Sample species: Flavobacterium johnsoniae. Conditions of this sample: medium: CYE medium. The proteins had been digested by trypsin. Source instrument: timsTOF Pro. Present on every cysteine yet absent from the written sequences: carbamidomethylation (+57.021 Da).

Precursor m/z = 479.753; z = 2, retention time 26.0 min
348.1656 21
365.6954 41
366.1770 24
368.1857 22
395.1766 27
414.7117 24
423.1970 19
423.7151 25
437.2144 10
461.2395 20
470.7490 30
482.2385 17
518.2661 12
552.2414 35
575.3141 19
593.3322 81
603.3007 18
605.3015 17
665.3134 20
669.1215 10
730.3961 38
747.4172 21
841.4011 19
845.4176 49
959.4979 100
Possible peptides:
1. IDHIGEFK	0.99
PTMs: none
Elemental formula: C44H67N11O13
Calculated mass: 957.4920 Da
Bond coverage: 4 of 7
Taxon: Flavobacterium johnsoniae
Measured neutral mass: 957.491 Da
Order taken from the database: I4-E6, F7-K8
Marked peaks: b3-H2O (348.1656), y6++ (365.6954), b3 (366.1770), internal DHIG (423.1970), internal HIGE (437.2144), parent-H2O++ (470.7490), b5-H2O (518.2661), y5-H2O (575.3141), y5 (593.3322), b6 (665.3134), y6 (730.3961), y7 (845.4176)